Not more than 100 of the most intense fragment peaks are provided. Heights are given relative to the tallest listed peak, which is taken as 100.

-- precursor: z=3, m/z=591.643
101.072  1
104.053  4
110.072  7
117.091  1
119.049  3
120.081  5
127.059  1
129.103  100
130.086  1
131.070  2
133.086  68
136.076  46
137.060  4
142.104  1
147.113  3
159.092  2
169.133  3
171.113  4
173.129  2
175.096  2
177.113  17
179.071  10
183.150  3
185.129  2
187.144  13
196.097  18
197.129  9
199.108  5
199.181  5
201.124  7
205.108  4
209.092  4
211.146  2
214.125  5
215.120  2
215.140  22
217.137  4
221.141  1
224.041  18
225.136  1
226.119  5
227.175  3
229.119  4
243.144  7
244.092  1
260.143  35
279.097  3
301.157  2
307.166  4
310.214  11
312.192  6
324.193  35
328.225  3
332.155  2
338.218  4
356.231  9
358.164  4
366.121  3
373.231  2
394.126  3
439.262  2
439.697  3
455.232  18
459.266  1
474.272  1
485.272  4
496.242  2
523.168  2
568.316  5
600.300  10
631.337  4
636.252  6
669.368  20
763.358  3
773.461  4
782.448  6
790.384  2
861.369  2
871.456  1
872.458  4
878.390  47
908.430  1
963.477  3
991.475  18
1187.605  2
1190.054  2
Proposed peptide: NKLEDYDILTLMK[Methyl]Y
Confidence in the match: very low
Measured neutral mass: 1771.907 Da
Peak labels:
104.053	imm. M
136.076	imm. Y
225.136	b2-H2O
226.119	b2-NH3
243.144	b2
307.166	y2-NH3
310.214	internal ILT-H2O
324.193	y2
328.225	internal ILT
338.218	b3-H2O
356.231	b3
358.164	internal LED
394.126	internal DYD
439.262	y7-H2O²⁺
439.697	b7²⁺
455.232	y3
459.266	internal LTLM
485.272	b4
496.242	b8²⁺
523.168	internal EDYD
568.316	y4
600.300	b5
669.368	y5
763.358	b6
782.448	y6
861.369	b7-NH3
878.390	b7
963.477	a8
991.475	b8
1187.605	b10-H2O

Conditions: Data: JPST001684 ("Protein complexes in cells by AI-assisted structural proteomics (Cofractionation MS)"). The biological material was derived from Bacillus subtilis subsp. subtilis str. 168. Conditions of this sample: strain: 168. Protein cleavage by trypsin. Mass spectrometer: Q Exactive.